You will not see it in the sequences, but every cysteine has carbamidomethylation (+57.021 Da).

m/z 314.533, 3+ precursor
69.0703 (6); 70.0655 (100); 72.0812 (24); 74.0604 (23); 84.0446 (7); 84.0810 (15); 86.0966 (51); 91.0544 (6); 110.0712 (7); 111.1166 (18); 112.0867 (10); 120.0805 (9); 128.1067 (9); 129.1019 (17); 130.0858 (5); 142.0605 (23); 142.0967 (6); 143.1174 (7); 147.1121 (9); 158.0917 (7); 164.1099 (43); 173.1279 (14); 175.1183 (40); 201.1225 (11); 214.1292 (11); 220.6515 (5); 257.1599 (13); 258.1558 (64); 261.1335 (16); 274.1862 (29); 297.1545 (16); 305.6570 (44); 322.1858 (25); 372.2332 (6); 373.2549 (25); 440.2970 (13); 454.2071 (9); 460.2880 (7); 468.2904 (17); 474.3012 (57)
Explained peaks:
70.0655  imm(P)
72.0812  imm(V)
74.0604  imm(T)
86.0966  imm(L/I)
112.0867  imm(R-NH3)
158.0917  y1-NH3+
173.1279  internal TV-CO
175.1183  y1+
201.1225  internal TV
257.1599  y2-NH3+
258.1558  b2+
274.1862  y2+
373.2549  y3+
440.2970  a4+
468.2904  b4+
474.3012  y4+
Putative peptide: RTPITVVR (0.99)
Mods: none
Elemental formula: C41H76N14O11
Calculated monoisotopic mass: 940.5818 Da
Share of listed intensity explained: 60%
Cleavages seen: 5 of 7
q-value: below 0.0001
Protein: Gelsolin (Gsn, P13020)
Position in protein: 739-746
Measured neutral mass: 940.577 Da

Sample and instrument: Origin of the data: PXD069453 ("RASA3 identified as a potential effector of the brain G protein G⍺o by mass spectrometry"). Source organism: Mus musculus. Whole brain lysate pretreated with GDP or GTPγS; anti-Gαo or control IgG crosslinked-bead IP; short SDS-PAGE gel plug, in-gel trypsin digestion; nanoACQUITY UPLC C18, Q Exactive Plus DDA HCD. The sample: material: whole brain lysate immunoprecipitate; treatment: anti-Gαo IP, GTPγS; dose: 100 µM nucleotide; extract: gel plug in-gel tryptic digest. Digestion of the proteins employed trypsin. Instrument of acquisition: Q Exactive Plus.